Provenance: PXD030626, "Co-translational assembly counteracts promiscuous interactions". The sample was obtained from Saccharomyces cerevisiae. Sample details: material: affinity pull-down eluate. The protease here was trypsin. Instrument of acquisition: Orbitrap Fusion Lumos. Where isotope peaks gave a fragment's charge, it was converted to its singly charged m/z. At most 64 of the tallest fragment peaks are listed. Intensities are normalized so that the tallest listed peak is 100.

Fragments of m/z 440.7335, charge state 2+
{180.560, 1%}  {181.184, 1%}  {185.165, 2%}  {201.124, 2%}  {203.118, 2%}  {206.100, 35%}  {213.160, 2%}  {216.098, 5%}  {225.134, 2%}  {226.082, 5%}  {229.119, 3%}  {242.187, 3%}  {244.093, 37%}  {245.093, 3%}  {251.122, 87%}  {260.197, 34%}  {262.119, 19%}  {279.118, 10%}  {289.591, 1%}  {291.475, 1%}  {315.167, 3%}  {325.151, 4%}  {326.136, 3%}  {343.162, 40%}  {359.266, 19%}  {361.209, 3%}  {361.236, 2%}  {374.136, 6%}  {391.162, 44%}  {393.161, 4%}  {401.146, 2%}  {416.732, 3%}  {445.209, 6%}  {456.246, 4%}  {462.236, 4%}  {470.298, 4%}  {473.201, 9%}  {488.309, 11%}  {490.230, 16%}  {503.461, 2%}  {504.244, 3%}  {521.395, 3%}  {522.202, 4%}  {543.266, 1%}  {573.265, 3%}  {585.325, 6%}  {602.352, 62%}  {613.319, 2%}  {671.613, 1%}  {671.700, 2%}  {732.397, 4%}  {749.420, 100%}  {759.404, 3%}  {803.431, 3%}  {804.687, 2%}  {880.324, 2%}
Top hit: MFNEVLK
Posterior probability: 99%
Mods: none | Error: +0.0 ppm | Explained intensity: 83% | Bond coverage: 5 of 6 | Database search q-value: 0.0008 | Organism: Saccharomyces cerevisiae | Observed mass: 879.452 Da | Order taken from the database: L6-K7
Fragment assignments: 185.165: int. VL-CO, 201.124: int. EV-CO, 213.160: int. VL, 216.098: int. NE-CO, 226.082: int. NE-H2O, 229.119: int. EV, 242.187: y2-H2O+, 244.093: int. NE, 245.093: int. NE 13C, 251.122: a2+, 260.197: y2+, 262.119: int. FN, 279.118: b2+, 325.151: int. NEV-H2O, 343.162: int. NEV, 359.266: y3+, 391.162: int. FNE, 393.161: b3+, 456.246: int. NEVL, 470.298: y4-H2O+, 488.309: y4+, 490.230: int. FNEV, 522.202: b4+, 585.325: y5-NH3+, 602.352: y5+, 732.397: y6-NH3+, 749.420: y6+